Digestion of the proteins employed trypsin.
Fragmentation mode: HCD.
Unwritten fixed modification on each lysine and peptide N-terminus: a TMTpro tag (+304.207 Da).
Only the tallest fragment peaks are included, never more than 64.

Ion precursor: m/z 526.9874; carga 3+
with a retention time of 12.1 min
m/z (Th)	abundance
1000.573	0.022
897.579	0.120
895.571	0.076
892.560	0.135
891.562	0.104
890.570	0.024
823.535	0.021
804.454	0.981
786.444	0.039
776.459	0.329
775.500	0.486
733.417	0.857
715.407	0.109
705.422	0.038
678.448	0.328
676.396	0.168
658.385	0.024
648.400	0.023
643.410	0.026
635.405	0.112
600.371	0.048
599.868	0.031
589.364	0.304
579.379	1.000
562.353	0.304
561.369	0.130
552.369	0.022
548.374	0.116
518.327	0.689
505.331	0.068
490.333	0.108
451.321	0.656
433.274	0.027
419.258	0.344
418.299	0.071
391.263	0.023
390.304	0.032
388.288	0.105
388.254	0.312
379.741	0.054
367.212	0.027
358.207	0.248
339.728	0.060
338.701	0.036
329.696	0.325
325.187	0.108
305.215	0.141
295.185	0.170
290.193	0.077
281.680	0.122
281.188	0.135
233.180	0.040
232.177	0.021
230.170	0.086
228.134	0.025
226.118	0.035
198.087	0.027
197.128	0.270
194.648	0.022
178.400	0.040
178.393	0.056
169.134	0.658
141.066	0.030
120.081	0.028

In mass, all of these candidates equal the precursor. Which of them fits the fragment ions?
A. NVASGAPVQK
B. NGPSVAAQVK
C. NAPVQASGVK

A
Matched b and y ions stand at 14 for A, 4 for B and 2 for C.

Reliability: confident
What each peak is: 451.321 y1; 579.379 y2; 290.193 y2 2+; 678.448 y3; 339.728 y3 2+; 775.500 y4; 388.254 y4 2+; 419.258 b1; 518.327 b2; 589.364 b3; 676.396 b4; 733.417 b5; 804.454 b6; 1000.573 b8; 562.353 y2-NH3; 281.680 y2-NH3 2+; 379.741 y4-NH3 2+; 658.385 b4-H2O; 715.407 b5-H2O; 786.444 b6-H2O; 391.263 a1; 490.333 a2; 561.369 a3; 648.400 a4; 705.422 a5; 776.459 a6; 169.134 int. PV-CO; 197.128 int. PV; 226.118 int. GAP; 228.134 int. VQ; 325.187 int. PVQ; 305.215 tag ion